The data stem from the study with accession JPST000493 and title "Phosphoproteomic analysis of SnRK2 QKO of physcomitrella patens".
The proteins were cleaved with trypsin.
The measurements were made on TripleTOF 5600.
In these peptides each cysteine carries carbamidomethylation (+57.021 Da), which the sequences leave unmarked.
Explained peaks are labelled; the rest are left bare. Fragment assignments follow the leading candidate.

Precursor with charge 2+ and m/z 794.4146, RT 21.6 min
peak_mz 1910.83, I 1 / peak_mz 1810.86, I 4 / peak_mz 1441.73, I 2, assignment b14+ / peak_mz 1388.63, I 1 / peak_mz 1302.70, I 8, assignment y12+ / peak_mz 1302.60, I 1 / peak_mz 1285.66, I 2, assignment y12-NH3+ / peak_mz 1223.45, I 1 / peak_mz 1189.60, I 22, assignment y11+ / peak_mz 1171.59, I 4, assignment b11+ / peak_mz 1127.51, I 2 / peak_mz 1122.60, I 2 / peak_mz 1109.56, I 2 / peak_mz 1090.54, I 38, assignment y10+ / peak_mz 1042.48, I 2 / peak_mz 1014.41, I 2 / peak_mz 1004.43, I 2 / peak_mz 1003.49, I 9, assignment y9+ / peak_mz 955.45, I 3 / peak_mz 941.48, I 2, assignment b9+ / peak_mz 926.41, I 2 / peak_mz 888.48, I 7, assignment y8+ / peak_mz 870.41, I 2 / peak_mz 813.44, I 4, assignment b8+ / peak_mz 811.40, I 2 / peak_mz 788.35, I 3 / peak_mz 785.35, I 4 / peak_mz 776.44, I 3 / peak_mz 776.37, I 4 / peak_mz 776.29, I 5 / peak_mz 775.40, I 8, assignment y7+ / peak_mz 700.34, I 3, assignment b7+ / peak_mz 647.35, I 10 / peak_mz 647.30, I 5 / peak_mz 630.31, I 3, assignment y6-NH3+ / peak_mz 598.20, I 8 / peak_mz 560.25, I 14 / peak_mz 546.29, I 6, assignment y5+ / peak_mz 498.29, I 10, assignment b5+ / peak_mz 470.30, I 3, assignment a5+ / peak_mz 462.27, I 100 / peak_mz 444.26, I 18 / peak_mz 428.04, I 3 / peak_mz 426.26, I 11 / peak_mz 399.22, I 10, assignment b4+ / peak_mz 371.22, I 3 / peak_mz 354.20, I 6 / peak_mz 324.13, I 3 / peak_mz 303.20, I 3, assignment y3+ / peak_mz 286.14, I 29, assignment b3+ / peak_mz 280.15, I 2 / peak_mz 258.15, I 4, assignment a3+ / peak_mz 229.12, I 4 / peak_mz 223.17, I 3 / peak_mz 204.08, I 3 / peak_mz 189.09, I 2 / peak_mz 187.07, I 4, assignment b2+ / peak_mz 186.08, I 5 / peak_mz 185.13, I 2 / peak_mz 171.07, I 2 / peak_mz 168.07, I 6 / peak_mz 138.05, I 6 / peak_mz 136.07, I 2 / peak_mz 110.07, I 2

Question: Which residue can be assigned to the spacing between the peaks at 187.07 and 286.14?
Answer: The step is 99.07; valine (V) has residue mass 99.07 and matches it.

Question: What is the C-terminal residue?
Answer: K (lysine).

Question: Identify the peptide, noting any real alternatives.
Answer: GEVIVSDLQTENGVK
Confidence: almost certain, 99%

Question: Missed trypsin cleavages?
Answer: No site was missed.

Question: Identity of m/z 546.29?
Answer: m/z 546.29 is y5+: the last 5 residues (ENGVK), charge 1+.

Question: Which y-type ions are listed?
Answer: y3, y5, y7, y8, y9, y10, y11 and y12.

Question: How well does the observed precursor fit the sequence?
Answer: The calculated m/z is 794.4149, so the error is -0.3 ppm.